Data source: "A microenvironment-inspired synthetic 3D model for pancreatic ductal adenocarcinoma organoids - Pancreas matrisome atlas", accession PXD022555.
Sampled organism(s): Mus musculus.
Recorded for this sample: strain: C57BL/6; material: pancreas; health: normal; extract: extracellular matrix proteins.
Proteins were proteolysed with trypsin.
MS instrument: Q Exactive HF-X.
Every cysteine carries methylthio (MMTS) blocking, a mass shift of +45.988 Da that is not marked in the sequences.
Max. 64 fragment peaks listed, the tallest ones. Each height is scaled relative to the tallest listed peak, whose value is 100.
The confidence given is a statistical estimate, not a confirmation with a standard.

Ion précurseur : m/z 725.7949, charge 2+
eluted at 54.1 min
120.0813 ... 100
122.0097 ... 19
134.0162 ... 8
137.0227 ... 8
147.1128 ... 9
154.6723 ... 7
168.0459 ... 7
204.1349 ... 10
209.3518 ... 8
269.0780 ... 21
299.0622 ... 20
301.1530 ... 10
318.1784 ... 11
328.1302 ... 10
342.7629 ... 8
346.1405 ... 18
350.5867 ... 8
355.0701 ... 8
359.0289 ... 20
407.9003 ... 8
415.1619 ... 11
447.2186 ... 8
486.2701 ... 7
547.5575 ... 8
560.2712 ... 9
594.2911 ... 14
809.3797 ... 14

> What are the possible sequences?
1. (pyro)-QSFCFTNFENGK (prob. 0.99)

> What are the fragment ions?
- 120.0813: imm(F)
- 346.1405: b3
- 594.2911: y5
- 809.3797: y7
- 318.1784: y3
- 204.1349: y2
- 301.1530: y3-NH3
- 328.1302: b3-H2O
- 147.1128: y1
- 447.2186: y4

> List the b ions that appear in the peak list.
b3.

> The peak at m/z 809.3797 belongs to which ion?
The m/z 809.3797 peak is y7, meaning the last 7 residues (TNFENGK), charge 1+.

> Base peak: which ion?
The peak at m/z 120.0813 is the ion imm(F), which here means the immonium ion of phenylalanine.

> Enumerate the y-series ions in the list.
y1, y2, y3, y4, y5 and y7.